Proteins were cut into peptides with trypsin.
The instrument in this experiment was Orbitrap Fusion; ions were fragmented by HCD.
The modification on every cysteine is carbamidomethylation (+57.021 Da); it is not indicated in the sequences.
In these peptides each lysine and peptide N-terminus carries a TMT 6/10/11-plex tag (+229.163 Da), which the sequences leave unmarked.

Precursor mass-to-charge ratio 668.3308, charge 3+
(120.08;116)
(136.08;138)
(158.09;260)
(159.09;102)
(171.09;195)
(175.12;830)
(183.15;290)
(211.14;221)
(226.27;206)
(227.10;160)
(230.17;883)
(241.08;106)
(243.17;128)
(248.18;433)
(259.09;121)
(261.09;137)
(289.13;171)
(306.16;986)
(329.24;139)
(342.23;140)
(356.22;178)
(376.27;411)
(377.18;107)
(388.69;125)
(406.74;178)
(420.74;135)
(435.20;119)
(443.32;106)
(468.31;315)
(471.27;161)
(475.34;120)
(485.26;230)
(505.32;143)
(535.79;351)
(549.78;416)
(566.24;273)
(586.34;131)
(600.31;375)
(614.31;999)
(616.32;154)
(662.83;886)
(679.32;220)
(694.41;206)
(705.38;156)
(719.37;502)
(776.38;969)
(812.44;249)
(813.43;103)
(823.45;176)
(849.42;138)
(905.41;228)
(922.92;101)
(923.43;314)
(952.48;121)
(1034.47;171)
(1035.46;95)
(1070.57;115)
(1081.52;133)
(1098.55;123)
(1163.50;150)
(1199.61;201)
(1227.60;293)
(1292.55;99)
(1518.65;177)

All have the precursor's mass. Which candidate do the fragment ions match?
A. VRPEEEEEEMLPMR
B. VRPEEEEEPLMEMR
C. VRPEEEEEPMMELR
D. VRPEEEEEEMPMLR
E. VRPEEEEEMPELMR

It is B, VRPEEEEEPLMEMR.

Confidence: secure
Ion assignments: 158.09 y_1-NH3, 175.12 y_1, 183.15 int PL-CO, 211.14 int PL, 227.10 int PE, 230.17 cleaved tag, 241.08 int EE-H2O, 243.17 b_2++, 259.09 int EE, 261.09 int ME, 289.13 y_2-NH3, 306.16 y_2, 329.24 b_1, 356.22 b_4++, 388.69 y_6++, 420.74 b_5++, 435.20 y_3, 468.31 b_2-NH3, 485.26 b_6++, 549.78 b_7++, 566.24 y_4, 614.31 b_8++, 662.83 b_9++, 679.32 y_5, 694.41 b_4-NH3, 719.37 b_10++, 776.38 y_6, 823.45 b_5-NH3, 849.42 b_12++, 905.41 y_7, 952.48 b_6-NH3, 1034.47 y_8, 1070.57 a_7, 1081.52 b_7-NH3, 1098.55 b_7, 1163.50 y_9, 1199.61 a_8, 1227.60 b_8, 1292.55 y_10, 1518.65 y_12